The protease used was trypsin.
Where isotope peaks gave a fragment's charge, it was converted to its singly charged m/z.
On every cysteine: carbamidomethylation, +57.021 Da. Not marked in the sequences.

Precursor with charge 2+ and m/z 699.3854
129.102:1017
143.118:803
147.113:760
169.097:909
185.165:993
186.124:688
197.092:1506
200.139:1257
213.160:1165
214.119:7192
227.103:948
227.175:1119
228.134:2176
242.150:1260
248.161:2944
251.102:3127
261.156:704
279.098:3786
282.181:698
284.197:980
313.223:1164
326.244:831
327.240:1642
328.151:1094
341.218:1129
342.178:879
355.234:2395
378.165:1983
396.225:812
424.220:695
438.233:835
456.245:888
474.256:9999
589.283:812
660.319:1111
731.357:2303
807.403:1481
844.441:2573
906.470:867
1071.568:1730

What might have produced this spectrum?
VNLGGIIAADPETK - secure

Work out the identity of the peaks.
mz,ion
147.11,y1
248.16,y2
474.26,y4
589.28,y5
660.32,y6
731.36,y7
844.44,y8
1071.57,y11
214.12,b2
129.10,y1-H2O
456.25,y4-H2O
197.09,b2-NH3
424.22,b5-NH3
186.12,a2
200.14,int NL-CO
227.10,int PE
227.18,int II
228.13,int NL
284.20,int GII
328.15,int PET
341.22,int LGGI
342.18,int NLGG
355.23,int GIIA

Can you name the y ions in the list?
y1, y2, y4, y5, y6, y7, y8 and y11.